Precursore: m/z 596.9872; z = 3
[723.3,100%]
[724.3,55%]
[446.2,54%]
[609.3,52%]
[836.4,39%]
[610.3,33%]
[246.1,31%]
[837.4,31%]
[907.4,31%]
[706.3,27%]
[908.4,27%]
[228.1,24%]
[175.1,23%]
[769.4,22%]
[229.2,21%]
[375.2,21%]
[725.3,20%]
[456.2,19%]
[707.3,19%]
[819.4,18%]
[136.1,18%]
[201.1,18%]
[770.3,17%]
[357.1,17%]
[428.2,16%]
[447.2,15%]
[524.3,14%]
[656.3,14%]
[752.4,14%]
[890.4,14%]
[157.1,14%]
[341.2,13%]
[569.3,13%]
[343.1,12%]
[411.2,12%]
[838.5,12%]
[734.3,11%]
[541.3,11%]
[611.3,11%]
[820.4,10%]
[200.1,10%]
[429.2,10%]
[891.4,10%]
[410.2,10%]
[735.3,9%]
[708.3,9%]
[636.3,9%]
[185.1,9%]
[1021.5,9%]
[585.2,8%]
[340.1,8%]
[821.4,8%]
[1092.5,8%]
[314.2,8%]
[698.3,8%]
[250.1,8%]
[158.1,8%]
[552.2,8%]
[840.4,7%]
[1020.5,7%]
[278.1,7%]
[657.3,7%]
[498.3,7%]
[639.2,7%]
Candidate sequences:
1. LDINLEALALNYAEAR (prob. 99%)
Formula: C79H129N21O26
Theoretical neutral mass: 1787.9418 Da
Precursor mass error: -1.1 ppm
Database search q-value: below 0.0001
Source protein: Lipase (Tery_3878, Q10XV8)
Residues: 279-294
Explained peaks: 175.1 -> y1+ +R, 246.1 -> y2+ +A, 375.2 -> y3+ +E, 446.2 -> y4+ +A, 609.3 -> y5+ +Y, 723.3 -> y6+ +N, 836.4 -> y7+ +L, 907.4 -> y8+ +A, 1020.5 -> y9+ +L, 456.2 -> b4+, 569.3 -> b5+ +L, 698.3 -> b6+ +E, 769.4 -> b7+ +A, 157.1 -> y1-H2O+, 228.1 -> y2-H2O+, 357.1 -> y3-H2O+, 706.3 -> y6-NH3+, 819.4 -> y7-NH3+, 890.4 -> y8-NH3+, 552.2 -> b5-NH3+, 752.4 -> b7-NH3+, 201.1 -> a2+, 314.2 -> a3+, 541.3 -> a5+, 136.1 -> imm. Y, 447.2 -> y4+ M+1, 820.4 -> y7-NH3+ M+1, 891.4 -> y8-NH3+ M+1

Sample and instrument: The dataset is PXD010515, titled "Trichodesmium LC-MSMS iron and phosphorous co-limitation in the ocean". Organism(s): Trichodesmium erythraeum IMS101. The sample: strain: IMS101. Protein cleavage by trypsin. MS instrument: Orbitrap Fusion. Fragment tolerance: 0.5 m/z.